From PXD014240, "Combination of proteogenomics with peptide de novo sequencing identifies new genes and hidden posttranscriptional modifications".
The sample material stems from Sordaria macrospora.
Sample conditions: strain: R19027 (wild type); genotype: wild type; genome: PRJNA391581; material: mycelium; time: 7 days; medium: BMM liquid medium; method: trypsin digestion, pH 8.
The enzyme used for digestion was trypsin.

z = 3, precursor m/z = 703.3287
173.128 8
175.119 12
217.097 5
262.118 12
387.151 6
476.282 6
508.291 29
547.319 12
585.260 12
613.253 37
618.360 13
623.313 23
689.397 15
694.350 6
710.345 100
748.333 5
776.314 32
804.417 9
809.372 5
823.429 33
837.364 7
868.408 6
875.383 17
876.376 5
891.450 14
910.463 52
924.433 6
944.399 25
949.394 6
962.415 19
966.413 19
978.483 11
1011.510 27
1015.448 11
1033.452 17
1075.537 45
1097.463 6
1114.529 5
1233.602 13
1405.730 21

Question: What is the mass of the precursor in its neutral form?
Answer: 2106.964 Da, obtained as 3 × (m/z − 1.00728).

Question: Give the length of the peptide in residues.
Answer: Residue count: 19.

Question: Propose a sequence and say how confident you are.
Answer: FNSTKSGDEMTSLSDYVAR
Estimated confidence: confident, 99%

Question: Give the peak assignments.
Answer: {"175.119": "y1", "262.118": "b2", "508.291": "y4", "623.313": "y5", "710.345": "y6", "809.372": "a8", "823.429": "y7", "837.364": "b8", "910.463": "y8", "949.394": "b9-NH3", "966.413": "b9", "1011.510": "y9", "1097.463": "b10"}

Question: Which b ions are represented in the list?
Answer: b2, b8, b9 and b10.